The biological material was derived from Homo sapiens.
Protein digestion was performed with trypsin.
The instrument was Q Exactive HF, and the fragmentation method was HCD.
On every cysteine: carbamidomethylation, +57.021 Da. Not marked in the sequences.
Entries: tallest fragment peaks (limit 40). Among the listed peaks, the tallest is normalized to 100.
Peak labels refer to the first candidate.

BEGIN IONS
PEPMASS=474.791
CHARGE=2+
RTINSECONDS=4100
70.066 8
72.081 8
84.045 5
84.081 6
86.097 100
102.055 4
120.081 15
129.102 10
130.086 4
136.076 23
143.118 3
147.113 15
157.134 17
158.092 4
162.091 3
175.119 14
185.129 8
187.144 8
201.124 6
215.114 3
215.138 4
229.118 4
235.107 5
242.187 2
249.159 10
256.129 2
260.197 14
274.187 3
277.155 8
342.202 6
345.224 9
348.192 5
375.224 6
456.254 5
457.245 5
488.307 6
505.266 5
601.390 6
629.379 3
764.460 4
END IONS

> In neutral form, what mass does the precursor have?
947.567 Da, obtained as 2 × (m/z − 1.00728).

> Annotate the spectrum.
147.113 y1 | 260.197 y2 | 375.224 y3 | 488.307 y4 | 601.390 y5 | 764.460 y6 | 185.129 b2 | 348.192 b3 | 129.102 y1-H2O | 130.086 y1-NH3 | 242.187 y2-H2O | 157.134 a2 | 201.124 internal-ID-CO | 229.118 internal-ID | 235.107 internal-AY | 249.159 internal-YL-CO | 277.155 internal-YL | 342.202 internal-LID | 505.266 internal-YLID | 84.081 immonium K-NH3 | 86.097 immonium L/I | 136.076 immonium Y

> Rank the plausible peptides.
LAYLIDIK, very high

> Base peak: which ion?
That peak, m/z 86.097, is immonium L/I: the immonium ion of leucine or isoleucine.

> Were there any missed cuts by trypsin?
No missed sites.

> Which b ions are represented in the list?
b2 and b3.